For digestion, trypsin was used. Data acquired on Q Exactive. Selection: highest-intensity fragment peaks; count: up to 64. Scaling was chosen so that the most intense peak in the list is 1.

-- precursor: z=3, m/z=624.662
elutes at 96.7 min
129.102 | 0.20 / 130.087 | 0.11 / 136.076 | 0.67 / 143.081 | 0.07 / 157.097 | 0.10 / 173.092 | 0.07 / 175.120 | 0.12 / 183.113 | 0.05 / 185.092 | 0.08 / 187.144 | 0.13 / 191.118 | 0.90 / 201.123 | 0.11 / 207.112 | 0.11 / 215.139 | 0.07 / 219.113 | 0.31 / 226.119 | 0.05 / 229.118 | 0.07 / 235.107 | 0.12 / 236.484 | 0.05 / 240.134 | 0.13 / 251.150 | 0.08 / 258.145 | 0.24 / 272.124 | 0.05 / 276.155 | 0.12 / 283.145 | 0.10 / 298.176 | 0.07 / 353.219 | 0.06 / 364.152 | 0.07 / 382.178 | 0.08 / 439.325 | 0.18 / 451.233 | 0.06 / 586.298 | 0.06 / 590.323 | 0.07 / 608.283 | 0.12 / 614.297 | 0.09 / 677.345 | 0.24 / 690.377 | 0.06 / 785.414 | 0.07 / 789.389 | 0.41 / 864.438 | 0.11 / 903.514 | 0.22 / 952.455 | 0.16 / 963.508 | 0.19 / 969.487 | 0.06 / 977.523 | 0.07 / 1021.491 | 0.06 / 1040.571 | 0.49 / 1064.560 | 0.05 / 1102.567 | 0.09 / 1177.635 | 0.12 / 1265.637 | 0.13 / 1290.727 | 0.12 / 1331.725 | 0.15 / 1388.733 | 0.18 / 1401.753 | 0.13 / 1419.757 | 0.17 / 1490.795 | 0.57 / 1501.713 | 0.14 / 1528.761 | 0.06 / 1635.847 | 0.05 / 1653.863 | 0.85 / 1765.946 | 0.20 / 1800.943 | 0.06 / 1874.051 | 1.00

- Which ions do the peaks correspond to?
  [(276.155, "y_2 +EK"), (590.323, "y_5 +SNL"), (677.345, "y_6 +S"), (903.514, "y_8 +II"), (1040.571, "y_9 +H"), (1177.635, "y_10 +H"), (1290.727, "y_11 +L"), (1419.757, "y_12 +E"), (1490.795, "y_13 +A"), (1653.863, "y_14 +Y"), (1800.943, "y_15 +F"), (219.113, "b_2 +AF"), (382.178, "b_3 +Y"), (129.102, "y_1-H2O"), (130.087, "y_1-NH3"), (258.145, "y_2-H2O"), (1401.753, "y_12-H2O"), (1635.847, "y_14-H2O"), (191.118, "a_2"), (183.113, "IS-H2O internal"), (201.123, "IS internal"), (207.112, "YA-CO internal"), (235.107, "YA internal"), (251.150, "LH internal"), (364.152, "YAE internal"), (451.233, "AELH internal"), (136.076, "imm Y")]

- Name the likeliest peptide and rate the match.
  AFYAELHHIISSNLEK
Match probability: 99%

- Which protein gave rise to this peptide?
  Proteasome activator complex subunit 2 (Psme2, Q63798), residues 210 to 225 (not unique: other genes encoding it, 1).

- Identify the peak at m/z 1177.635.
  What appears at m/z 1177.635 is y_10, namely the last 10 residues (HHIISSNLEK), charge 1+.

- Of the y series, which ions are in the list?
  y2, y5, y6, y8, y9, y10, y11, y12, y13, y14 and y15.

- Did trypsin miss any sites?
  The peptide contains none.